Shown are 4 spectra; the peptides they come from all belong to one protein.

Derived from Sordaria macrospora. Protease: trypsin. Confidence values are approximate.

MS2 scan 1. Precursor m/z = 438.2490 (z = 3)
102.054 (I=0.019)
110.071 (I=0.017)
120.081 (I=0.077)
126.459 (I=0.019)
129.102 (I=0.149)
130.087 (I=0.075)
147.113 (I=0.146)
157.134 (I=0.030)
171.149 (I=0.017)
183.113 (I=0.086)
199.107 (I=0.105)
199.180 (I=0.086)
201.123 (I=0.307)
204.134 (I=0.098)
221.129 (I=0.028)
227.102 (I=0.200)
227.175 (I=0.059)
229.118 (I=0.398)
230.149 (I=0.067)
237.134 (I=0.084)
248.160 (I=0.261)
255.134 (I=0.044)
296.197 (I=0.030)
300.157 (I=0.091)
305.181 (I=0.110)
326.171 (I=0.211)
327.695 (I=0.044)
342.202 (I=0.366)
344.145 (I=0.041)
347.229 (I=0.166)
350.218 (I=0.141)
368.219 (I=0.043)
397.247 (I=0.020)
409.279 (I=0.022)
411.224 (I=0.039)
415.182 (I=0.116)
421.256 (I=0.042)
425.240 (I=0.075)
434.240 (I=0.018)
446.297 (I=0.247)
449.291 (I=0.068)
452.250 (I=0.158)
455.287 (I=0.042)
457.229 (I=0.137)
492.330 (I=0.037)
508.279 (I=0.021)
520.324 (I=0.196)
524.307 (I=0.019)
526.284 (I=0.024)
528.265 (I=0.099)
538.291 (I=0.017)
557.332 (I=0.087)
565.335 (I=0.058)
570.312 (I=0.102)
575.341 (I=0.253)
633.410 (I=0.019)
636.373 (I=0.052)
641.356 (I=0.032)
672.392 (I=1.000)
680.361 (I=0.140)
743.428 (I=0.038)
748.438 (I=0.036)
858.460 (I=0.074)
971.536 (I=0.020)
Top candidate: IDLLDAPEVVTK
Reliability: 99%
Peak annotations: 672.392 y6; 229.118 b2; 342.202 b3; 201.123 a2; 248.160 y2; 575.341 y5; 446.297 y4; 326.171 int(PEV); 227.102 int(PE); 347.229 y3; 129.102 y1-H2O; 147.113 y1; 457.229 int(DLLD); 199.107 int(PE-CO); 570.312 b5; 300.157 int(LDA); 557.332 y5-H2O; 199.180 int(LL-CO); 130.087 y1-NH3; 425.240 int(PEVV); 858.460 y8; 230.149 y2-H2O; 227.175 int(LL); 327.695 y6-H2O^2; 455.287 b4; 743.428 y7; 641.356 b6; 526.284 int(PEVVT); 971.536 y9; 102.054 E immonium

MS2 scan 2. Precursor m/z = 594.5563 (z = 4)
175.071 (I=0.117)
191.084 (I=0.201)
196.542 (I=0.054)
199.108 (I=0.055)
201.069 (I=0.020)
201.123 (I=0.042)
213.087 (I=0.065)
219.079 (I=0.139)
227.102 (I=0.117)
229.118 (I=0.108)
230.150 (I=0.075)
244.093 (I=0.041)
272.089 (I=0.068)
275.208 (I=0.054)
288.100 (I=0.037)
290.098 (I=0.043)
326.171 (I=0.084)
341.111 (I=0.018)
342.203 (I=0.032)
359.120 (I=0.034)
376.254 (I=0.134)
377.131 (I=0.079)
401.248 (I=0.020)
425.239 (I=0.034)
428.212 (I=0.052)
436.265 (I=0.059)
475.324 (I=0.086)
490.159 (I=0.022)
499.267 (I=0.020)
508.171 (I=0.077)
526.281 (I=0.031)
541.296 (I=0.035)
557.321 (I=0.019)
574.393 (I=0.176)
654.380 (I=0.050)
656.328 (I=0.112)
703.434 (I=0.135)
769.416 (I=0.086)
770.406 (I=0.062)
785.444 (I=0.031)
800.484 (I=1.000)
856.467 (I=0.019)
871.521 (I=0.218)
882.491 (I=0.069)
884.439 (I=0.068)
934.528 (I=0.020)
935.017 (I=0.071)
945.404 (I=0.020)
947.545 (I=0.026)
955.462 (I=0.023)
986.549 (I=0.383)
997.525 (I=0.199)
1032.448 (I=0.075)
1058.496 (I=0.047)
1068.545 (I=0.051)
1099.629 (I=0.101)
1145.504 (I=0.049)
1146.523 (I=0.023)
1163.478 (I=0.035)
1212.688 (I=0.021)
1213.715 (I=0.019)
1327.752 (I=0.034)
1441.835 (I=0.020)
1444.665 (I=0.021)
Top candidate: MSSSDPDSKIDLLDAPEVVTKK
Reliability: 99%
Peak annotations: 800.484 y7; 986.549 y9; 871.521 y8; 191.084 a2; 574.393 y5; 219.079 b2; 703.434 y6; 376.254 y3; 175.071 int(SS); 227.102 int(PE); 656.328 int(PDSKID); 229.118 int(ID); 1099.629 y10; 475.324 y4; 326.171 int(PEV); 377.131 int(SSSD); 508.171 b5; 230.150 int(TK); 272.089 int(SSD-H2O); 213.087 int(DP); 436.265 y8^2; 199.108 int(PE-CO); 275.208 y2; 428.212 int(PDSK); 654.380 int(PEVVTK); 290.098 int(SSD); 201.123 int(VT); 288.100 b3-H2O; 541.296 int(PDSKI); 1163.478 b11; 425.239 int(PEVV); 1327.752 y12; 342.203 int(IDL); 490.159 b5-H2O; 201.069 b2-H2O; 934.528 y17^2

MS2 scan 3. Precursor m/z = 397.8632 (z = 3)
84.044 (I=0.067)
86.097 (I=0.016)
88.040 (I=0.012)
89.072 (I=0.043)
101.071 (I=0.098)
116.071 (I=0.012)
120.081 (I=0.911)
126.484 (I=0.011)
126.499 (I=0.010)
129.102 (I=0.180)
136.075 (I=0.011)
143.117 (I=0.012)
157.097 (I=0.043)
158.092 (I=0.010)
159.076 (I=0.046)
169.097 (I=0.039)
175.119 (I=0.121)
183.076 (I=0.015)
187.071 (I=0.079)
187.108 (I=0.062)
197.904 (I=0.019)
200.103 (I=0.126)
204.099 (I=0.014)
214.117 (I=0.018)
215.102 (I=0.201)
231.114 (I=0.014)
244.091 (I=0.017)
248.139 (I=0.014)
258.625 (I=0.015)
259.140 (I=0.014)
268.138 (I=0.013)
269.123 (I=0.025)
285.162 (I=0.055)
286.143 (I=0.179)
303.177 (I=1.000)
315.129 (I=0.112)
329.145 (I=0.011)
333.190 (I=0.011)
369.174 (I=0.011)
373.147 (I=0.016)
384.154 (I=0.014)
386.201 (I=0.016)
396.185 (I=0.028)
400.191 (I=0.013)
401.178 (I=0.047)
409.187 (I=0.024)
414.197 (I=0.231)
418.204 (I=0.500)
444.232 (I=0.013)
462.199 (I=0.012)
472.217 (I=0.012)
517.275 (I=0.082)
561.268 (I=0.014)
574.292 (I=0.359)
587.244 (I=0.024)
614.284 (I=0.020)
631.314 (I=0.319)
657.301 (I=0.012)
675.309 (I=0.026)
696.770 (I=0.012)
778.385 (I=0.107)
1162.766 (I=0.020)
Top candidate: VDAQFGGVDQR
Reliability: 99%
Peak annotations: 303.177 y2; 120.081 F immonium; 418.204 y3; 574.292 y5; 631.314 y6; 414.197 b4; 215.102 b2; 129.102 int(GV-CO); 286.143 b3; 200.103 int(AQ); 175.119 y1; 315.129 int(DAQ); 778.385 y7; 101.071 Q immonium; 517.275 y4; 187.071 int(DA); 84.044 Q-NH3 immonium; 187.108 a2; 401.178 y3-NH3; 159.076 int(DA-CO); 157.097 int(GV); 396.185 b4-H2O; 675.309 b7; 614.284 y6-NH3; 214.117 int(GGV); 244.091 int(DQ); 386.201 a4; 259.140 y4^2; 561.268 b5; 400.191 y3-H2O; 657.301 b7-H2O; 88.040 D immonium; 462.199 int(DAQF); 329.145 int(GGVD); 158.092 y1-NH3

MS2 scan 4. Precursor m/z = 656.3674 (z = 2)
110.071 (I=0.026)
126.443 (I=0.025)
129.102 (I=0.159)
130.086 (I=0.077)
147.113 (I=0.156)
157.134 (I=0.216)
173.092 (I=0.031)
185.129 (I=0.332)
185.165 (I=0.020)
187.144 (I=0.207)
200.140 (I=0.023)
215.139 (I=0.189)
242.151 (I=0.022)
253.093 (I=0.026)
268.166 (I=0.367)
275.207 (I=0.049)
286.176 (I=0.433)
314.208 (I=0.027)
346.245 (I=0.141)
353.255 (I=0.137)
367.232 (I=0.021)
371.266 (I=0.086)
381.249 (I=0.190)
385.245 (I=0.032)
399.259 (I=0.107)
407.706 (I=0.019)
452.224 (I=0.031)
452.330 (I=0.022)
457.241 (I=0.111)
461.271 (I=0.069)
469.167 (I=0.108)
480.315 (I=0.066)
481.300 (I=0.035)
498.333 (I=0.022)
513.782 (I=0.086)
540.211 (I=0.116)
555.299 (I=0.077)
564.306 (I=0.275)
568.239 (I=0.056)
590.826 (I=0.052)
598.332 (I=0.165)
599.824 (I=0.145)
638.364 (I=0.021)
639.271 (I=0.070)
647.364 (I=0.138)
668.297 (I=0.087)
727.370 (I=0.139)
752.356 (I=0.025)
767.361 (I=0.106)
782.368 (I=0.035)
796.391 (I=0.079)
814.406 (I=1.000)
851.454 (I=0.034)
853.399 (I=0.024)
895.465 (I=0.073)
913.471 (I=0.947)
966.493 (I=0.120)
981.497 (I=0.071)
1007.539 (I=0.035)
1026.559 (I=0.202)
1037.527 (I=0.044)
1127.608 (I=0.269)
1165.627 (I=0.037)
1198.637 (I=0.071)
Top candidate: LATLVSEHDAKK
Reliability: 99%
Peak annotations: 814.406 y7; 913.471 y8; 286.176 b3; 268.166 b3-H2O; 185.129 b2; 564.306 y10^2; 1127.608 y10; 157.134 a2; 187.144 int(TL-CO); 1026.559 y9; 381.249 b4-H2O; 215.139 int(TL); 598.332 y5; 129.102 y1-H2O; 147.113 y1; 599.824 y11^2; 346.245 y3; 727.370 y6; 647.364 parent-H2O^2; 966.493 b9; 457.241 y8^2; 469.167 int(SEHD); 399.259 b4; 513.782 y9^2; 371.266 a4; 796.391 y7-H2O; 555.299 y10-H2O^2; 130.086 y1-NH3; 895.465 y8-H2O; 1198.637 y11; 461.271 y4; 480.315 b5-H2O; 590.826 y11-H2O^2; 275.207 y2; 1037.527 b10; 1165.627 b11; 851.454 b8; 385.245 int(ATLV); 452.224 int(HDAK); 173.092 int(AT); 314.208 int(TLV); 110.071 H immonium; 253.093 int(HD); 200.140 int(AK); 498.333 b5; 407.706 y7^2

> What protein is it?
Tyrosine--tRNA ligase (SMACR_05150, A0A8S8ZM13).

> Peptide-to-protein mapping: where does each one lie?
LATLVSEHDAKK (155-166), VDAQFGGVDQR (198-208), MSSSDPDSKIDLLDAPEVVTKK (242-263), IDLLDAPEVVTK (251-262).

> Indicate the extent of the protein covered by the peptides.
45 of 369 residues covered (12%).